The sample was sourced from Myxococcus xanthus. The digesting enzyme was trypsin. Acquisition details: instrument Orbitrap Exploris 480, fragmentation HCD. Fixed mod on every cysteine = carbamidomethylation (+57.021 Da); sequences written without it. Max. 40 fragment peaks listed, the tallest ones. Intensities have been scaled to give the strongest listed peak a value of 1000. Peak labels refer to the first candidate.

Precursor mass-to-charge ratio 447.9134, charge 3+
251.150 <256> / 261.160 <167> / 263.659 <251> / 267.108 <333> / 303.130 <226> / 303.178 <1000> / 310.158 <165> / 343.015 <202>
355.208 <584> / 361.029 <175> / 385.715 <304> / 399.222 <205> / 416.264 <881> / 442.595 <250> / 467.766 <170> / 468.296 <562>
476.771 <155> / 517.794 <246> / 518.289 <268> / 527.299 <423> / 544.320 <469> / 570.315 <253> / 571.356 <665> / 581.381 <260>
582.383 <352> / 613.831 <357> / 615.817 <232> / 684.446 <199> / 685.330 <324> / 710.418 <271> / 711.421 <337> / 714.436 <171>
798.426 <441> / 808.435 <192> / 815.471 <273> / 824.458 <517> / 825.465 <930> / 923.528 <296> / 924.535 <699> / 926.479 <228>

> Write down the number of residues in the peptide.
Peptide length = 12 residues.

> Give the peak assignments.
303.178 = y(3); 416.264 = y(4); 544.320 = y(5); 714.436 = y(7); 815.471 = y(8); 476.771 = y(9)²⁺; 261.160 = b(2); 685.330 = b(6); 798.426 = b(7); 926.479 = b(8); 527.299 = y(5)-NH3; 467.766 = y(9)-H2O²⁺

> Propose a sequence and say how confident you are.
1. FLEHTGIQIAGR: firm, 99%
Looks chimeric with: LSSQVNEILHAK, 3+, precursor 446.92. Ions: 355.208 = y(3); 468.296 = y(4); 581.381 = y(5); 710.418 = y(6); 824.458 = y(7); 923.528 = y(8)